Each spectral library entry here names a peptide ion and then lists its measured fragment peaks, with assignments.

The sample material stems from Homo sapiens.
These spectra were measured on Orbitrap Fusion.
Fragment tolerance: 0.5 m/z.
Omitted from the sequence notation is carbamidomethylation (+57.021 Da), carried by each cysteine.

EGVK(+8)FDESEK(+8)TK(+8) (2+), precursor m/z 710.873
129.1(7)
136.1(13)
137.1(100) y1-H2O+
141.0(4)
147.0(5)
155.1(10) y1+
169.0(10) b2-H2O+
187.0(14) b2+
217.1(3)
220.1(3)
236.2(4)
238.1(8)
240.1(9)
248.1(7)
256.2(22) y2+
265.1(13)
266.1(3)
275.2(5)
283.2(3)
284.2(6)
286.1(3) b3+
293.1(8)
301.1(9)
311.1(4)
339.2(4)
392.2(11) y3+
404.1(3) b4-H2O+
437.2(5)
461.1(3)
481.2(3)
517.0(3)
521.4(6) y4+
523.2(3)
533.3(4)
551.3(7) b5-H2O+
556.3(4)
559.3(4)
565.3(26)
568.3(18) y9++
569.4(5)
590.3(3) y5-H2O+
594.3(3)
597.0(3)
603.1(4)
607.3(3)
608.3(10) y5+
609.2(3) y5+ 13C
615.5(4)
617.8(5)
619.7(3)
620.8(3)
624.9(7)
633.7(5)
646.5(12) y11++
647.2(3)
666.3(7) b6-H2O+
683.3(4)
684.4(3)
692.6(5)
693.4(5)
695.3(3)
702.0(48) precursor-H2O++
703.1(3)
719.2(4)
737.4(9) y6+
744.2(5)
745.3(3)
791.3(17)
792.4(4)
834.3(3)
845.3(6)
852.4(20) y7+
853.4(6) y7+ 13C
855.3(5)
880.4(4)
890.4(8)
907.4(4)
945.5(3)
955.4(5)
961.4(16)
981.5(6) y8-H2O+
982.5(4)
983.5(9)
984.5(3)
998.6(6)
999.5(45) y8+
1000.4(15) y8+ 13C
1001.3(3)
1011.4(4) b9-H2O+
1020.5(3)
1029.4(7) b9+
1030.4(5) b9+ 13C
1032.5(9)
1121.5(6)
1129.5(18)
1130.7(3)
1135.5(16) y9+
1136.5(6) y9+ 13C
1147.5(3) b10-H2O+
1165.5(5) b10+
P(correct): 99%

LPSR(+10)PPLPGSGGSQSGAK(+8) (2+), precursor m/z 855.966
147.0(14)
155.0(32) y1+
167.0(15)
175.0(18)
183.1(16) a2+
185.1(20)
212.1(18)
217.1(19)
226.1(22) y2+
228.0(18)
235.0(64)
244.0(15)
251.1(14)
252.1(17)
269.1(20)
279.1(15)
283.1(14) y3+
309.1(20)
349.2(27)
356.2(16)
357.1(14)
366.1(21)
370.2(19) y4+
373.2(22)
405.1(28)
423.2(18)
424.2(15)
433.2(53)
434.2(22)
464.2(31) b4+
465.2(16)
492.6(14)
497.3(19)
502.2(16)
503.4(18)
508.2(46)
553.3(18)
559.2(32)
560.2(17)
573.3(19)
577.1(24)
585.3(14) y6+
587.3(87)
588.3(37)
622.3(17)
644.3(26)
649.1(14)
650.2(19)
658.2(21) b6+
659.3(16)
675.4(14)
709.3(15)
713.5(25)
723.3(22)
725.0(25)
735.1(15)
741.4(100)
742.3(49)
743.5(33)
751.3(14)
767.2(32)
769.4(14)
771.5(50) b7+
772.4(15) b7+ 13C
780.5(16)
786.4(21) y9+
789.4(16)
790.4(17)
791.3(26)
792.2(16)
798.4(21)
799.4(49) y17++
800.2(15)
802.1(17)
804.1(14)
817.3(18)
819.5(25)
823.2(14)
833.8(22)
834.6(17)
837.4(73)
838.3(65)
846.8(45) precursor-H2O++
847.5(57)
876.7(15)
940.4(39) y11+
941.5(26) y11+ 13C
973.7(16)
974.6(16)
977.5(19)
1002.5(15)
1072.4(19)
1092.5(19)
1245.5(34)
1246.5(60)
1247.5(58) y14+
1248.6(28) y14+ 13C
1255.4(22)
1313.6(16)
1314.6(14)
P(correct): 99%

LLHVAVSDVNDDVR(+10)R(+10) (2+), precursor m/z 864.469
147.1(8)
159.1(43)
170.0(14)
185.1(26) y1+
186.1(6)
187.1(11)
204.1(28)
209.1(14) b2-H2O+
226.2(9)
237.2(11)
283.1(8)
298.1(34)
301.1(100)
302.2(11)
313.1(9)
315.2(16)
321.2(10)
339.2(9)
364.2(55) b3+
365.2(15) b3+ 13C
372.1(7)
397.3(6)
402.2(21)
407.2(8)
425.1(7)
432.3(6) y3-H2O+
442.1(7)
450.2(12) y3+
455.2(8)
463.3(13) b4+
464.3(7)
473.3(7)
508.4(6)
534.3(17) b5+
535.2(7) b5+ 13C
542.3(14)
543.2(8)
563.5(9)
565.3(15) y4+
572.4(8)
610.4(9)
633.4(12) b6+
634.4(7)
635.6(11)
680.4(7) y5+
720.7(7)
742.5(12)
744.3(21)
745.3(9)
751.6(37) y13++
752.3(10)
807.9(18) y14++
835.5(8) b8+
843.3(7)
846.7(14)
847.4(14)
855.7(38) precursor-H2O++
856.5(35)
857.4(8)
859.4(16)
860.3(10)
875.4(8) y7-H2O+
893.5(13) y7+
894.6(7) y7+ 13C
972.4(17)
973.4(12)
1015.4(17)
1016.4(8)
1077.5(8) y9-H2O+
1088.6(6)
1089.5(10)
1095.5(9) y9+
1096.5(6) y9+ 13C
1101.5(9)
1102.5(9)
1143.5(20)
1144.5(10)
1172.6(8)
1194.6(9) y10+
1247.6(19) y11-H2O+
1248.5(13) y11-H2O+ 13C
1256.6(10)
1257.5(12)
1265.5(13) y11+
1266.6(9) y11+ 13C
1269.5(53)
1270.6(38)
1271.6(15)
1327.6(16)
1328.6(11)
1347.6(7) y12-NH3+
1356.6(10)
1365.6(7)
1390.7(9)
1410.6(11)
1413.6(29)
1414.6(33)
1415.5(12)
1428.7(21)
1429.7(14)
P(correct): 99%